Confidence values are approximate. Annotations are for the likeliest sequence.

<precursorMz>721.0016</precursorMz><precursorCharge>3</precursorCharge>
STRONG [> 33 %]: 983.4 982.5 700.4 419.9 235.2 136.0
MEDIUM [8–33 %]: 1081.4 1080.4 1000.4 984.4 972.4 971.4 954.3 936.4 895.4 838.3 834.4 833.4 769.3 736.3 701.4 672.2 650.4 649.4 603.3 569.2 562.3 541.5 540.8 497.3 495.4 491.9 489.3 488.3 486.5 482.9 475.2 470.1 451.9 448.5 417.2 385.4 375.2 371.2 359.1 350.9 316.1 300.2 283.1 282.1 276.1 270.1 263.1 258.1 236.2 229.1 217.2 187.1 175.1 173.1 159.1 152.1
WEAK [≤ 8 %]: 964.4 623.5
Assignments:
159.1,a2
187.1,b2
258.1,y2-NH3
282.1,b3-H2O or y5(2+)
300.2,b3
371.2,b4
451.9,y9-H3PO4(2+) or b9(2+)
475.2,y4
495.4,y10-H3PO4(2+)
562.3,y5
569.2,b6-H2O
649.4,y6
736.3,y7
833.4,y8
834.4,y8 M+1
838.3,b18-H3PO4(2+)
982.5,y20-H3PO4(2+) or y9-H2O
1000.4,y9
Matches:
1. VSIASEVESTASS(+79.97)PSSSSLQK, 0.80
2. VSIASEVESTAS(+79.97)SPSSSSLQK, 0.10
Measured neutral mass: 2159.983 Da

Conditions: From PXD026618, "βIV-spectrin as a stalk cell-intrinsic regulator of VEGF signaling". Source species: Mus musculus. Experimental condition: material: endothelial cells; extract: phosphopeptide enrichment, TiO2. Source instrument: Orbitrap Fusion Lumos. Fragment masses are of low resolution, good to about 0.5 m/z.